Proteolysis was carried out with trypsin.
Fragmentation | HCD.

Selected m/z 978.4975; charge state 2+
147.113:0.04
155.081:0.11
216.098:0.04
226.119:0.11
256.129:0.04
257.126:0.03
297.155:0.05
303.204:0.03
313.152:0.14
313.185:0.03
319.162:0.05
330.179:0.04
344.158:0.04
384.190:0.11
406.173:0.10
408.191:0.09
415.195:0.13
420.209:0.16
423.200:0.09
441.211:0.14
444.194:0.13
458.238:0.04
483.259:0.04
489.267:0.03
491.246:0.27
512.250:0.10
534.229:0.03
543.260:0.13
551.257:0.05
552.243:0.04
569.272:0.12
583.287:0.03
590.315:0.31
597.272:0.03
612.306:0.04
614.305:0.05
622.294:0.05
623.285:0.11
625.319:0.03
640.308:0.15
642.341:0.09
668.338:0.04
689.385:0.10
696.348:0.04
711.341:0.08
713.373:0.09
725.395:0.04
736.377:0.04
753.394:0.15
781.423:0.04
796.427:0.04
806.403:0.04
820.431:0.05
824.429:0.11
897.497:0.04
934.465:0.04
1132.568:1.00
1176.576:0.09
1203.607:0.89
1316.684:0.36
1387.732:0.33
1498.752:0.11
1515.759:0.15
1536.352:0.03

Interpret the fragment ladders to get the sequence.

Neutral precursor mass: 1954.980 Da, from m/z 978.4975 at charge 2+.

y-ion series, C-terminus onward, starting at 19.018 (water plus a proton):
y1 147.113: +128.095 = K
y3 319.162: +172.049 = maybe D + G; order not shown
y4 420.209: +101.047 = T
y5 491.246: +71.037 = A
y6 590.315: +99.069 = V
y7 689.385: +99.070 = V
y8 820.431: +131.046 = M
y9 934.465: +114.034 = N
y11 1132.568: +198.103 = maybe P + T; order not shown
y12 1203.607: +71.039 = A
y13 1316.684: +113.077 = L/I
y14 1387.732: +71.048 = A
Going from the last y ion to the whole peptide (MH+): 568.26 = an unread stretch

Stepping through the b ions from the N-terminus, beginning from a proton (1.007):
b2 155.081: +154.074 = maybe G + P; order not shown
b3 226.119: +71.038 = A
b4 313.152: +87.033 = S
b5 441.211: +128.059 = Q
b6 569.272: +128.061 = Q
b7 640.308: +71.036 = A
b8 753.394: +113.086 = L/I
b9 824.429: +71.035 = A

These singly charged ions give only part of the sequence: (154.074 Da)ASQQALA(198.103 Da)NMVVAT(172.049 Da)K. I and L are not distinguished.

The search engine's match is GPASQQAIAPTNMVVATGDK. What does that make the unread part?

GP accounts for the 154.074 gap (calc. 154.074).
PT accounts for the 198.103 gap (calc. 198.100).
GD accounts for the 172.049 gap (calc. 172.048).
Whole peptide: calculated 1954.978 Da, measured 1954.980.

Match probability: 99%
Fragment annotation:
147.113: y1 +K
319.162: y3 +GD
420.209: y4 +T
491.246: y5 +A
590.315: y6 +V
689.385: y7 +V
820.431: y8 +M
934.465: y9 +N
1132.568: y11 +PT
1203.607: y12 +A
1316.684: y13 +I
1387.732: y14 +A
155.081: b2 +GP
226.119: b3 +A
313.152: b4 +S
441.211: b5 +Q
569.272: b6 +Q
640.308: b7 +A
753.394: b8 +I
824.429: b9 +A
1498.752: y15-17
423.200: b5-18
551.257: b6-18
552.243: b6-17
622.294: b7-18
623.285: b7-17
725.395: a8
216.098: internal SQ
256.129: internal PAS
257.126: internal QQ
313.185: internal QAI
344.158: internal SQQ
384.190: internal PASQ
415.195: internal ASQQ
444.194: internal PTNM
512.250: internal PASQQ
543.260: internal PTNMV
583.287: internal PASQQA